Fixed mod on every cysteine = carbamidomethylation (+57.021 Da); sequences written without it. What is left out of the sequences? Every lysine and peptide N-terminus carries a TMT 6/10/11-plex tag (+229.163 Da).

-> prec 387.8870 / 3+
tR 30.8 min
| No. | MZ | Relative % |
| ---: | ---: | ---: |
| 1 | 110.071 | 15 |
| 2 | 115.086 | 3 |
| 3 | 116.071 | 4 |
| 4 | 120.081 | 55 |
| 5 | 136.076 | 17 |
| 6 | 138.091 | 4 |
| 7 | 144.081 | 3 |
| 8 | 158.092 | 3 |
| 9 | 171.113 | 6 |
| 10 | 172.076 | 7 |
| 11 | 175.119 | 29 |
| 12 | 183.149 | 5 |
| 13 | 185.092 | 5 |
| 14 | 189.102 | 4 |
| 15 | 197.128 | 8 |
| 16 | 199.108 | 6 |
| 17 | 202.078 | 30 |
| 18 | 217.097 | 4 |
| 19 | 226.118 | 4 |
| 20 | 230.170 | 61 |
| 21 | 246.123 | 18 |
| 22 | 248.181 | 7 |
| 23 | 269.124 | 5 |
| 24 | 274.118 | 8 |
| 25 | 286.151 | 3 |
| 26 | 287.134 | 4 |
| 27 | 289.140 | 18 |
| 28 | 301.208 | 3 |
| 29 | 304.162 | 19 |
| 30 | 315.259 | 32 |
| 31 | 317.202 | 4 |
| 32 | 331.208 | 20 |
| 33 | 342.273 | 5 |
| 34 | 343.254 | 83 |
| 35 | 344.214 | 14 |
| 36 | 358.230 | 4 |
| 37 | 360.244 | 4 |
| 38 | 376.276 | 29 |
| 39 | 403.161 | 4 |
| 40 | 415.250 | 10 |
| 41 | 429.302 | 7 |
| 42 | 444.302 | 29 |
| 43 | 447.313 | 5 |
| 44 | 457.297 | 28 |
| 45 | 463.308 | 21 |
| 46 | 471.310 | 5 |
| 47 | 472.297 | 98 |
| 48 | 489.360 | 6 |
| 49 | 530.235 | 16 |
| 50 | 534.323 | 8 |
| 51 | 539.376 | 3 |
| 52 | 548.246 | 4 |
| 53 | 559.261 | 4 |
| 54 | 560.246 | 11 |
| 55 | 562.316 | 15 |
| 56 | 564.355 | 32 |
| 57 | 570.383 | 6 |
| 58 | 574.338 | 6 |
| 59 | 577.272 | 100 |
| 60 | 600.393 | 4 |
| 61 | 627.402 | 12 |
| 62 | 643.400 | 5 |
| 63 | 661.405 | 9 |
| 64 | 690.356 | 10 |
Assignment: IEIGS[Dehydrated]FER (confidence 85%)
Chemical formula: C50[13C]4H85N12[15N]O15; Theoretical neutral mass: 1160.6393 Da; Matched intensity: 58%; Source protein: Elongation factor Ts (tsf, A0A1Z3W582); Protein positions: 137-144; Precursor neutral mass: 1160.639 Da
Peak identities:
577.272: y5
472.297: b2
343.254: b1
230.170: tag ion
120.081: Imm-F
315.259: a1
444.302: a2
175.119: y1
304.162: y2
289.140: y5++
560.246: y5-NH3
690.356: y6
274.118: internal-GS[Dehydrated]F
171.113: internal-IG
287.134: y2-NH3
217.097: internal-S[Dehydrated]F
403.161: internal-GS[Dehydrated]FE
559.261: y5-H2O
226.118: y3++
189.102: internal-S[Dehydrated]F-CO
158.092: y1-NH3
286.151: y2-H2O

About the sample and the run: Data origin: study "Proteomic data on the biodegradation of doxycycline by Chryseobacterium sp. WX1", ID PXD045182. Taxon: Chryseobacterium sp. P567. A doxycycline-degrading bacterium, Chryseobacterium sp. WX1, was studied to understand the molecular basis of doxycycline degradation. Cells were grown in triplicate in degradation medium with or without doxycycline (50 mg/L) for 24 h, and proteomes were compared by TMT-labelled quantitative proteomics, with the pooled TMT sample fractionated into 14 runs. Sample details: strain: WX1; material: cells; time: 24 h; medium: doxycycline degradation medium. Digested with trypsin. Acquired on Orbitrap Exploris 480 with HCD.